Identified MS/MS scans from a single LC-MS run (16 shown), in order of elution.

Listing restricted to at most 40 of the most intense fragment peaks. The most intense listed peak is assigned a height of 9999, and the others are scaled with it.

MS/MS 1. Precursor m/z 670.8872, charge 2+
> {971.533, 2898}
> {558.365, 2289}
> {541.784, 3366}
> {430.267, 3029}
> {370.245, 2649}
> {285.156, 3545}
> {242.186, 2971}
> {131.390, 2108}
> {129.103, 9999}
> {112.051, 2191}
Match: LKQHFEKPSVK (90%)
Elemental formula: C62H101N17O16
Source protein: Small ribosomal subunit protein bS21 (rpsU, A1B4B5)
Measured neutral mass: 1339.760 Da
Explained peaks:
| m/z | ion |
|---|---|
| 430.27 | y4 |
| 558.37 | y5 |
| 971.53 | y8 |
| 242.19 | b2 |
| 370.25 | b3 |
| 129.10 | y1-18 |
| 541.78 | y9-17^2 |

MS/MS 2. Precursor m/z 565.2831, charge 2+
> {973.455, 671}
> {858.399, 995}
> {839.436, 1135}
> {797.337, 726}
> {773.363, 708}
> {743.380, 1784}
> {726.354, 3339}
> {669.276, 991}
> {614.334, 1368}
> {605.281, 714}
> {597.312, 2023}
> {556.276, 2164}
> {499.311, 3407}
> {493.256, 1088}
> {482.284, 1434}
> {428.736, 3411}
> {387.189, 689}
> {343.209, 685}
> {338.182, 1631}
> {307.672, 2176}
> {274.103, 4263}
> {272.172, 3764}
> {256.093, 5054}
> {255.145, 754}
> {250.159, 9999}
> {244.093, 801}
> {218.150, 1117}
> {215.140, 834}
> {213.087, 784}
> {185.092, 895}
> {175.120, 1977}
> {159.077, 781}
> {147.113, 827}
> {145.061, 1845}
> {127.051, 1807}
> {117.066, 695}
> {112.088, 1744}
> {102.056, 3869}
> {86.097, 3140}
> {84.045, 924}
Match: GSEIEDARPR (99%)
Elemental formula: C45H76N16O18
Source protein: Glutathione S-transferase, N-terminal domain (Pden_2264, A1B4B2)
Measured neutral mass: 1128.552 Da
Explained peaks:
| m/z | ion |
|---|---|
| 175.12 | y1 |
| 272.17 | y2 |
| 499.31 | y4 |
| 614.33 | y5 |
| 307.67 | y5^2 |
| 743.38 | y6 |
| 428.74 | y7^2 |
| 493.26 | y8^2 |
| 145.06 | b2 |
| 274.10 | b3 |
| 387.19 | b4 |
| 858.40 | b8 |
| 255.15 | y2-17 |
| 482.28 | y4-17 |
| 597.31 | y5-17 |
| 726.35 | y6-17 |
| 839.44 | y7-17 |
| 127.05 | b2-18 |
| 256.09 | b3-18 |
| 117.07 | a2 |
| 556.28 | precursor-18^2 |
| 84.05 | immonium E-18 |
| 86.10 | immonium L/I |
| 102.06 | immonium E |
| 112.09 | immonium R-17 |

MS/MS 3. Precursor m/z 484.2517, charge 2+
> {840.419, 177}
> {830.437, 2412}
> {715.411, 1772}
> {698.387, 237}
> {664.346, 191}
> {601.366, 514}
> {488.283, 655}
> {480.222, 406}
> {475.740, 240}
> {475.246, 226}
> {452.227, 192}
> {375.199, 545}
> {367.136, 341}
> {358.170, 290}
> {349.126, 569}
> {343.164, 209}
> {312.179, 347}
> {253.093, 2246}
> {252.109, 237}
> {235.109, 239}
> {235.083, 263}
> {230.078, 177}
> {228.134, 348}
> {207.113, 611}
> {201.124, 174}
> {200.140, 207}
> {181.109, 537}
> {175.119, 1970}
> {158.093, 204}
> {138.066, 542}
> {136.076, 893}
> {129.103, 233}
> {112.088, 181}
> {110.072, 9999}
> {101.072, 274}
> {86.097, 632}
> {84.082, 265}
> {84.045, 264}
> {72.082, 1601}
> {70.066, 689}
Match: HDNLIAER (99%)
Elemental formula: C40H66N14O14
Source protein: 3,4-dihydroxy-2-butanone 4-phosphate synthase (ribB, A1B2B1)
Measured neutral mass: 966.489 Da
Explained peaks:
| m/z | ion |
|---|---|
| 175.12 | y1 |
| 375.20 | y3 |
| 488.28 | y4 |
| 601.37 | y5 |
| 715.41 | y6 |
| 830.44 | y7 |
| 253.09 | b2 |
| 367.14 | b3 |
| 480.22 | b4 |
| 664.35 | b6 |
| 158.09 | y1-17 |
| 358.17 | y3-17 |
| 698.39 | y6-17 |
| 235.08 | b2-18 |
| 349.13 | b3-18 |
| 452.23 | a4 |
| 475.25 | precursor-18^2 |
| 475.74 | precursor-17^2 |
| 200.14 | internal-NL-28 |
| 228.13 | internal-NL |
| 230.08 | internal-DN |
| 343.16 | internal-DNL |
| 84.05 | immonium E-18 |
| 86.10 | immonium L/I |
| 110.07 | immonium H |
| 112.09 | immonium R-17 |

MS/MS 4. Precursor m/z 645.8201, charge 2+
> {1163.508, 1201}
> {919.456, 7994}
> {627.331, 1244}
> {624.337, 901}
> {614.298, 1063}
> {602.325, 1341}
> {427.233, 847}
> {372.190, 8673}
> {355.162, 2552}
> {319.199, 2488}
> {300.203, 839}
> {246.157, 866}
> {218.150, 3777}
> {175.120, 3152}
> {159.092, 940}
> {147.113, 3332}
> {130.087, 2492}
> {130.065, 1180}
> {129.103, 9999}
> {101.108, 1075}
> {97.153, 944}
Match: KGADPETSWTAK (90%)
Elemental formula: C56H87N15O20
Source protein: Phosphoribosyl-ATP pyrophosphatase (hisE, A1B389)
Measured neutral mass: 1289.626 Da
Explained peaks:
| m/z | ion |
|---|---|
| 147.11 | y1 |
| 218.15 | y2 |
| 319.20 | y3 |
| 919.46 | y8 |
| 372.19 | b4 |
| 129.10 | y1-18 |
| 130.09 | y1-17 |
| 355.16 | b4-17 |
| 101.11 | a1 |
| 159.09 | immonium W |

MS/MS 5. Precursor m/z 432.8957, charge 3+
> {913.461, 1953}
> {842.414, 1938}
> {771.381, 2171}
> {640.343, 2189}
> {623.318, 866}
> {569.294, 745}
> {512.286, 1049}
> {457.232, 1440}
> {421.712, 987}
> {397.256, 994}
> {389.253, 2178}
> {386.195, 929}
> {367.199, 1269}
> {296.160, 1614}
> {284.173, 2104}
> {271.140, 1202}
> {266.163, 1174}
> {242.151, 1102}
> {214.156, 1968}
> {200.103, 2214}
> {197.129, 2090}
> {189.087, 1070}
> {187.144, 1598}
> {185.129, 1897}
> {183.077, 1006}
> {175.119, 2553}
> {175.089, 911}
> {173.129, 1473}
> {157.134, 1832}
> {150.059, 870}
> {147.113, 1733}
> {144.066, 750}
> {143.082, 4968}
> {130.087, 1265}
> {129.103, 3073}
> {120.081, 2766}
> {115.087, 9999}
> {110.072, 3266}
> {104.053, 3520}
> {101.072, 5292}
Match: AAQLAAMQDLHK (99%)
Elemental formula: C55H93N17O17S
Source protein: Outer membrane efflux protein (Pden_2411, A1B4Q5)
Measured neutral mass: 1295.665 Da
Explained peaks:
| m/z | ion |
|---|---|
| 147.11 | y1 |
| 284.17 | y2 |
| 397.26 | y3 |
| 512.29 | y4 |
| 640.34 | y5 |
| 771.38 | y6 |
| 386.20 | y6^2 |
| 842.41 | y7 |
| 421.71 | y7^2 |
| 913.46 | y8 |
| 457.23 | y8^2 |
| 143.08 | b2 |
| 271.14 | b3 |
| 129.10 | y1-18 |
| 130.09 | y1-17 |
| 266.16 | y2-18 |
| 623.32 | y5-17 |
| 569.29 | y10-17^2 |
| 367.20 | b4-17 |
| 115.09 | a2 |
| 157.13 | internal-LA-28 |
| 185.13 | internal-LA |
| 200.10 | internal-AQ |
| 214.16 | internal-QL-28 |
| 242.15 | internal-QL |
| 101.07 | immonium Q |
| 104.05 | immonium M |
| 110.07 | immonium H |

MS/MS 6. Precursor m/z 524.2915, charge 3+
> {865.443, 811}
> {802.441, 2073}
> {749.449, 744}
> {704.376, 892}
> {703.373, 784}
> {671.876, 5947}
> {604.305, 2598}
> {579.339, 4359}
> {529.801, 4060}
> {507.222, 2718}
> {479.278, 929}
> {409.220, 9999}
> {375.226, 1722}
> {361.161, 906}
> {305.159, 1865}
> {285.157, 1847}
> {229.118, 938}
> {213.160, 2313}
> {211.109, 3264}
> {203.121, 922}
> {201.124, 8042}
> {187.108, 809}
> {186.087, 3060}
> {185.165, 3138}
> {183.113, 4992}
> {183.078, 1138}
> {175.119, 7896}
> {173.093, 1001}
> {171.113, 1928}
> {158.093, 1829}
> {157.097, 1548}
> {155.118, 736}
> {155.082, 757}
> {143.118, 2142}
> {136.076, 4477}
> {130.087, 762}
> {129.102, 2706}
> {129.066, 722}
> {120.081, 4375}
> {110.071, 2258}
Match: EVGQVTTVSIRPER (90%)
Elemental formula: C66H115N21O23
Source protein: Spermidine/putrescine import ATP-binding protein PotA (potA, A1B7N6)
Measured neutral mass: 1569.853 Da
Explained peaks:
| m/z | ion |
|---|---|
| 175.12 | y1 |
| 479.28 | y8^2 |
| 529.80 | y9^2 |
| 579.34 | y10^2 |
| 671.88 | y12^2 |
| 229.12 | b2 |
| 158.09 | y1-17 |
| 211.11 | b2-18 |
| 201.12 | a2 |
| 285.16 | internal-VGQ |

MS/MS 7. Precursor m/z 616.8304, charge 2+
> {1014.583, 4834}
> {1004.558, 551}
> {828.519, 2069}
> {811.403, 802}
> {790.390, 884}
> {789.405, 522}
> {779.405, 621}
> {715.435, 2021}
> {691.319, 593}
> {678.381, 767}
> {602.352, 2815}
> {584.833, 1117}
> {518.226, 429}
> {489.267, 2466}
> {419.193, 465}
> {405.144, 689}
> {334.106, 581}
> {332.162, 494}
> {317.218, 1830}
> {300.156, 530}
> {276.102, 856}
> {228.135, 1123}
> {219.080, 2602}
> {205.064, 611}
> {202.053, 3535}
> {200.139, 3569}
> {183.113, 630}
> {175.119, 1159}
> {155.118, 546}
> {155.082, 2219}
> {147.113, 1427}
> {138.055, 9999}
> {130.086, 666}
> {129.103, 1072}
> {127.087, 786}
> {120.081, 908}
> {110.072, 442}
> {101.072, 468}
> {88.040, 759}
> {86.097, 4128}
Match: AM(+15.99)GELILGDGLK (99%)
Elemental formula: C53H93N13O18S
Source protein: Aromatic-amino-acid aminotransferase (tyrB, P95468)
Measured neutral mass: 1231.646 Da
Explained peaks:
| m/z | ion |
|---|---|
| 147.11 | y1 |
| 317.22 | y3 |
| 489.27 | y5 |
| 602.35 | y6 |
| 715.44 | y7 |
| 828.52 | y8 |
| 1014.58 | y10 |
| 219.08 | b2 |
| 276.10 | b3 |
| 405.14 | b4 |
| 518.23 | b5 |
| 129.10 | y1-18 |
| 130.09 | y1-17 |
| 155.08 | b2-64 |
| 584.83 | precursor-64^2 |
| 205.06 | internal-M(+15.99)G |
| 300.16 | internal-GEL |
| 334.11 | internal-M(+15.99)GE |
| 86.10 | immonium L/I |
| 88.04 | immonium D |

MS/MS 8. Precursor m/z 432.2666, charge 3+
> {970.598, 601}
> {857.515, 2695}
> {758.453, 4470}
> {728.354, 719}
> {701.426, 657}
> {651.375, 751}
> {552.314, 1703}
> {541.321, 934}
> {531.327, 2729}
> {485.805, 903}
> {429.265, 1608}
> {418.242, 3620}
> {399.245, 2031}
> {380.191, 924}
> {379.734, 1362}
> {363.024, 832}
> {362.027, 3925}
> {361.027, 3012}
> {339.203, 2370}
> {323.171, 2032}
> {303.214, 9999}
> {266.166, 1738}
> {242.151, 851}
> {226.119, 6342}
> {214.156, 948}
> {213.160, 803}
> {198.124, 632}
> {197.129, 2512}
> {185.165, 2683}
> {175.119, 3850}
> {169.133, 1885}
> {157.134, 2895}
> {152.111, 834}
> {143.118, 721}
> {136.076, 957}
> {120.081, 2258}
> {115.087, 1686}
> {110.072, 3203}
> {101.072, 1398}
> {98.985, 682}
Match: VPQIVGGLLDKR (99%)
Elemental formula: C58H103N17O16
Source protein: ATP synthase subunit b (atpF, A1B616)
Measured neutral mass: 1293.778 Da
Explained peaks:
| m/z | ion |
|---|---|
| 175.12 | y1 |
| 303.21 | y2 |
| 152.11 | y2^2 |
| 418.24 | y3 |
| 531.33 | y4 |
| 266.17 | y4^2 |
| 701.43 | y6 |
| 758.45 | y7 |
| 379.73 | y7^2 |
| 857.52 | y8 |
| 429.27 | y8^2 |
| 970.60 | y9 |
| 485.81 | y9^2 |
| 399.25 | y11^3 |
| 197.13 | b2 |
| 541.32 | y10-17^2 |
| 169.13 | a2 |
| 185.17 | internal-IV-28 |
| 198.12 | internal-PQ-28 |
| 213.16 | internal-IV |
| 214.16 | internal-QI-28 |
| 226.12 | internal-PQ |
| 242.15 | internal-QI |
| 339.20 | internal-PQI |
| 552.31 | internal-PQIVGG |
| 101.07 | immonium Q |

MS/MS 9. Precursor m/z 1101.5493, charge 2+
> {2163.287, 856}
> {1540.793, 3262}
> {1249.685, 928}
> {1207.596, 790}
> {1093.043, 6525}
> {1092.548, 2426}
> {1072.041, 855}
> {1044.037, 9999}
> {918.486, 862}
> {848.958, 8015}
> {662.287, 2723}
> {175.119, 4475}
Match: DAFGDRPGHALFGIMQGGVTR (90%)
Elemental formula: C96H148N30O28S
Source protein: Queuine tRNA-ribosyltransferase (tgt, A1B392)
Measured neutral mass: 2201.084 Da
Explained peaks:
| m/z | ion |
|---|---|
| 175.12 | y1 |
| 918.49 | y9 |
| 1249.69 | y12 |
| 1540.79 | y15 |
| 848.96 | y16^2 |
| 1044.04 | y20^2 |
| 662.29 | b6 |
| 1092.55 | precursor-18^2 |
| 1093.04 | precursor-17^2 |

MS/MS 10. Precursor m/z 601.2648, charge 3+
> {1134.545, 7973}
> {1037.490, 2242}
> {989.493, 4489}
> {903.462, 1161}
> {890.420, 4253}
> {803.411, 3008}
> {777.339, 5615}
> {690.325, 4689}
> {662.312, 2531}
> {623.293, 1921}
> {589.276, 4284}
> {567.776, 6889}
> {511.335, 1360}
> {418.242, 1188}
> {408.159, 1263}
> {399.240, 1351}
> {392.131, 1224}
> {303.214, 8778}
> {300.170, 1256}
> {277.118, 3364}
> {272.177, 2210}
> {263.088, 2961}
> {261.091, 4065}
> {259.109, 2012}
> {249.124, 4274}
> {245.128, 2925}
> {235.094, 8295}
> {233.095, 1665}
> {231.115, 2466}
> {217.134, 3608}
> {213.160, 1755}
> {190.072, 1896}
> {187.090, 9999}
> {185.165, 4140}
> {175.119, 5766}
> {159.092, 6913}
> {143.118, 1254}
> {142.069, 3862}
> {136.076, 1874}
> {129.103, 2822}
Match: MMEFEPFLDEDDKR (99%)
Elemental formula: C78H116N18O27S2
Source protein: Transcriptional regulator, IclR family (Pden_3528, A1B7V4)
Measured neutral mass: 1800.773 Da
Explained peaks:
| m/z | ion |
|---|---|
| 175.12 | y1 |
| 303.21 | y2 |
| 418.24 | y3 |
| 662.31 | y5 |
| 777.34 | y6 |
| 890.42 | y7 |
| 1037.49 | y8 |
| 1134.55 | y9 |
| 567.78 | y9^2 |
| 263.09 | b2 |
| 392.13 | b3 |
| 623.29 | y10-18^2 |
| 235.09 | a2 |
| 217.13 | internal-PF-28 |
| 233.10 | internal-ME-28 |
| 245.13 | internal-PF |
| 249.12 | internal-EF-28 |
| 259.11 | internal-EF-18 |
| 261.09 | internal-ME |
| 277.12 | internal-EF |
| 408.16 | internal-MEF |
Probable second peptide in the scan: VIWLTPAMDR, 2+, precursor 601.32. Ions: b2 213.16, b3 399.24, y5 589.28, y6 690.33, y7 803.41, y8 989.49

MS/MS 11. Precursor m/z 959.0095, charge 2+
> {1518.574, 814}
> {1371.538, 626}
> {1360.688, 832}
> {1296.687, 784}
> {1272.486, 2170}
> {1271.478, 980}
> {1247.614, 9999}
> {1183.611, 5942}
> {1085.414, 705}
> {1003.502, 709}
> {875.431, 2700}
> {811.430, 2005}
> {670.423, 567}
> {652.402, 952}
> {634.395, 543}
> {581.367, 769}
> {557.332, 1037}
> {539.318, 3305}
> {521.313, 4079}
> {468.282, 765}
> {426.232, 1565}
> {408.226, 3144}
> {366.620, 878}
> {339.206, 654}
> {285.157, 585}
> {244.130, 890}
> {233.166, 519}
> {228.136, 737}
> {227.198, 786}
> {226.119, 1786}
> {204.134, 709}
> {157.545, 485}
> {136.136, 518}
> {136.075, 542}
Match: AATLSLLPFGAPQEQM(+15.99)VK (90%)
Elemental formula: C86H141N21O26S
Source protein: Invasion associated locus B family protein (Pden_1381, A1B1T8)
Measured neutral mass: 1916.004 Da
Explained peaks:
| m/z | ion |
|---|---|
| 875.43 | y7 |
| 1003.50 | y9 |
| 1247.61 | y11 |
| 1360.69 | y12 |
| 244.13 | b3 |
| 557.33 | b6 |
| 670.42 | b7 |
| 811.43 | y7-64 |
| 1183.61 | y11-64 |
| 226.12 | b3-18 |
| 339.21 | b4-18 |
| 426.23 | b5-18 |
| 539.32 | b6-18 |
| 652.40 | b7-18 |

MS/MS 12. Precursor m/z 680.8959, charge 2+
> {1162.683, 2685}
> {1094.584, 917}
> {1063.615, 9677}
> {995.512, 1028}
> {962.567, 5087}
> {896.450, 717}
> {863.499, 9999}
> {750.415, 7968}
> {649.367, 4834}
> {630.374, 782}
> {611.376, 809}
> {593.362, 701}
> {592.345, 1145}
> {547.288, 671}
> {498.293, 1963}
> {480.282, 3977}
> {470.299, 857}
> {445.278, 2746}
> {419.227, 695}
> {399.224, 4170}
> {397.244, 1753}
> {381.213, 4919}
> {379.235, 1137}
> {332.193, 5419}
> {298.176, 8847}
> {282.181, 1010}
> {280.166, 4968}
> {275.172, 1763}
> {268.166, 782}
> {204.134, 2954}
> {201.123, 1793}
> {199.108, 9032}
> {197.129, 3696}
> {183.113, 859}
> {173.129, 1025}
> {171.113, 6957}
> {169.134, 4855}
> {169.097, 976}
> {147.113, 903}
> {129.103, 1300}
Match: TPVTVITGFLGAGK (99%)
Elemental formula: C63H105N15O18
Source protein: Cobalamin biosynthesis protein CobW (Pden_2531, A1B524)
Measured neutral mass: 1359.777 Da
Explained peaks:
| m/z | ion |
|---|---|
| 147.11 | y1 |
| 204.13 | y2 |
| 275.17 | y3 |
| 332.19 | y4 |
| 445.28 | y5 |
| 592.35 | y6 |
| 649.37 | y7 |
| 750.42 | y8 |
| 863.50 | y9 |
| 962.57 | y10 |
| 1063.62 | y11 |
| 1162.68 | y12 |
| 630.37 | y13^2 |
| 199.11 | b2 |
| 298.18 | b3 |
| 399.22 | b4 |
| 498.29 | b5 |
| 611.38 | b6 |
| 129.10 | y1-18 |
| 280.17 | b3-18 |
| 381.21 | b4-18 |
| 480.28 | b5-18 |
| 593.36 | b6-18 |
| 171.11 | a2 |
| 470.30 | a5 |
| 169.13 | internal-PV-28 |
| 173.13 | internal-VT-28 |
| 183.11 | internal-VT-18 |
| 197.13 | internal-PV |
| 201.12 | internal-VT |
| 397.24 | internal-PVTV |
| 419.23 | internal-ITGF |

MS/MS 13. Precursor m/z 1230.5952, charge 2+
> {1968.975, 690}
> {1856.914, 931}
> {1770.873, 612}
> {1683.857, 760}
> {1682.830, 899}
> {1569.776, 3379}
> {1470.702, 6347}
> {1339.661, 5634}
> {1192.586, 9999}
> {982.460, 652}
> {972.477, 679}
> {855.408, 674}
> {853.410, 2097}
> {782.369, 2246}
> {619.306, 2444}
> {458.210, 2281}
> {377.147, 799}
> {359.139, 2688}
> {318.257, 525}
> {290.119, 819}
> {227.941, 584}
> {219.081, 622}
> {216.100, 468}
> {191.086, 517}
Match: SMASVQSSLVMFPIEAYGSEAQK (99%)
Elemental formula: C107H170N26O36S2
Source protein: glutaryl-CoA dehydrogenase (ETF) (Pden_4412, A1BAD2)
Measured neutral mass: 2459.176 Da
Explained peaks:
| m/z | ion |
|---|---|
| 619.31 | y6 |
| 782.37 | y7 |
| 853.41 | y8 |
| 982.46 | y9 |
| 1192.59 | y11 |
| 1339.66 | y12 |
| 1470.70 | y13 |
| 1569.78 | y14 |
| 1682.83 | y15 |
| 1856.91 | y17 |
| 219.08 | b2 |
| 290.12 | b3 |
| 377.15 | b4 |
| 359.14 | b4-18 |
| 458.21 | b5-18 |
| 972.48 | b10-18 |
| 191.09 | a2 |
| 216.10 | internal-QS |

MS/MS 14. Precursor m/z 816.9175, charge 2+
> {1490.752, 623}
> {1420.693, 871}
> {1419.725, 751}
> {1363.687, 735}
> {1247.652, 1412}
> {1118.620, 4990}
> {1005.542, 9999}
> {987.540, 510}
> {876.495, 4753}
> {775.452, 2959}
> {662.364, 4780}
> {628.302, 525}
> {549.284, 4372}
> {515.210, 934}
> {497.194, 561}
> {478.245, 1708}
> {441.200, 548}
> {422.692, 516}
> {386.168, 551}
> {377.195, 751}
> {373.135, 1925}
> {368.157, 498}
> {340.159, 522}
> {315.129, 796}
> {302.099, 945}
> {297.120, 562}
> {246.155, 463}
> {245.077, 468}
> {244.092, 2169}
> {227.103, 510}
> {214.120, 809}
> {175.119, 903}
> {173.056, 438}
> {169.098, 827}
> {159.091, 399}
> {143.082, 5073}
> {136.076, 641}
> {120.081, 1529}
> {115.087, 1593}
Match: AAAGDEIETLIATMAR (99%)
Elemental formula: C68H117N19O25S
Source protein: Recombination protein RecR (recR, A1B870)
Measured neutral mass: 1631.820 Da
Explained peaks:
| m/z | ion |
|---|---|
| 175.12 | y1 |
| 246.16 | y2 |
| 377.20 | y3 |
| 478.25 | y4 |
| 549.28 | y5 |
| 662.36 | y6 |
| 775.45 | y7 |
| 876.50 | y8 |
| 1005.54 | y9 |
| 1118.62 | y10 |
| 1247.65 | y11 |
| 1419.73 | y13 |
| 1490.75 | y14 |
| 143.08 | b2 |
| 214.12 | b3 |
| 386.17 | b5 |
| 515.21 | b6 |
| 628.30 | b7 |
| 987.54 | y9-18 |
| 368.16 | b5-18 |
| 497.19 | b6-18 |
| 115.09 | a2 |
| 173.06 | internal-GD |
| 244.09 | internal-AGD |
| 245.08 | internal-DE |
| 302.10 | internal-GDE |
| 315.13 | internal-AAGD |
| 373.14 | internal-AGDE |

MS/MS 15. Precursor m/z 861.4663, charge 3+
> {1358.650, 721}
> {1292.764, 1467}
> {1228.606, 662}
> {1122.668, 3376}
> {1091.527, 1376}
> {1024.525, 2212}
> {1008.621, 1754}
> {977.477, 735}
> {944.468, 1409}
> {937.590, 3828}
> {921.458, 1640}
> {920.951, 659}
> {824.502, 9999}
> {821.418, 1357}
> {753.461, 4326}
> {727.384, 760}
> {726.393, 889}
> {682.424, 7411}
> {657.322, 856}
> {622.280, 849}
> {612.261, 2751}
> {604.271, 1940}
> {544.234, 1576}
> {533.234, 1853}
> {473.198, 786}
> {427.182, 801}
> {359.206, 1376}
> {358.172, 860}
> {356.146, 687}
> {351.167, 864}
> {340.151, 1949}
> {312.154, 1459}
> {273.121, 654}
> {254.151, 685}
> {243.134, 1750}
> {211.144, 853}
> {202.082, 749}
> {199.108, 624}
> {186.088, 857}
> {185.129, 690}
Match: ASGYATAPEESLLGINAIAAPILSPR (90%)
Elemental formula: C115H188N30O37
Source protein: Transcriptional regulator, IclR family (Pden_3479, A1B7Q5)
Measured neutral mass: 2581.377 Da
Explained peaks:
| m/z | ion |
|---|---|
| 359.21 | y3 |
| 682.42 | y6 |
| 753.46 | y7 |
| 824.50 | y8 |
| 937.59 | y9 |
| 1008.62 | y10 |
| 1122.67 | y11 |
| 1292.76 | y13 |
| 622.28 | b7 |
| 533.23 | b6-18 |
| 604.27 | b7-18 |
| 185.13 | internal-AI |
| 186.09 | internal-NA |
| 211.14 | internal-PI |
| 356.15 | internal-PEE |
| 427.18 | internal-APEE |

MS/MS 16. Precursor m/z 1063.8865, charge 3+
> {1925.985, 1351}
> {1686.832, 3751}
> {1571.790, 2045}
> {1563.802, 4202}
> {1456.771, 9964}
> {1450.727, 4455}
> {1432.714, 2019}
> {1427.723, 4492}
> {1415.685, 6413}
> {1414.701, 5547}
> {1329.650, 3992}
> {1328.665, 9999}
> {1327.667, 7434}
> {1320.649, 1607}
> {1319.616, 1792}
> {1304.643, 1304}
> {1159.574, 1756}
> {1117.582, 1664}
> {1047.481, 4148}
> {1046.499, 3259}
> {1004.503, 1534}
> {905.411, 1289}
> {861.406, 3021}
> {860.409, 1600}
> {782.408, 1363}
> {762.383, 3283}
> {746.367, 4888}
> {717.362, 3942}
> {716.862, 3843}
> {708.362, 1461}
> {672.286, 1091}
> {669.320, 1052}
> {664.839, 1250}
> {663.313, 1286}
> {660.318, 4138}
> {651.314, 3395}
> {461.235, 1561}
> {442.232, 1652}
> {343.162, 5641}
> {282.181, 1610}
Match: YLTLDGHVYSSTIILVSPALWNGLDDAQK (90%)
Elemental formula: C146H225N35O45
Source protein: TRAP dicarboxylate transporter, DctP subunit (Pden_4715, A1BB82)
Measured neutral mass: 3188.638 Da
Explained peaks:
| m/z | ion |
|---|---|
| 461.24 | y4 |
| 746.37 | y7 |
| 860.41 | y8 |
| 1046.50 | y9 |
| 1159.57 | y10 |
| 1327.67 | y12 |
| 1414.70 | y13 |
| 669.32 | b12^2 |
| 1450.73 | b13 |
| 1563.80 | b14 |
| 782.41 | b14^2 |
| 1319.62 | b12-18 |
| 660.32 | b12-18^2 |
| 1432.71 | b13-18 |
| 716.86 | b13-18^2 |
| 282.18 | internal-PAL |
| 717.36 | b13-18^2 M+1 |
| 1328.67 | y12 M+1 |

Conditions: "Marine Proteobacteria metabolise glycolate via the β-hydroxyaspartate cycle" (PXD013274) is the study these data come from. Organism: Paracoccus denitrificans PD1222. Mid-exponential cells in minimal medium with succinate or glycolate; SDS lysis with heat and sonication, TCEP reduction, iodoacetamide alkylation, SP3 cleanup, trypsin digestion, C18 desalting; LC-MS/MS on Q Exactive. Conditions of this sample: strain: PD1222; material: cells; time: mid-exponential phase; extract: SDS lysate, tryptic peptides (SP3). The digest was prepared with trypsin. MS instrument: Q Exactive.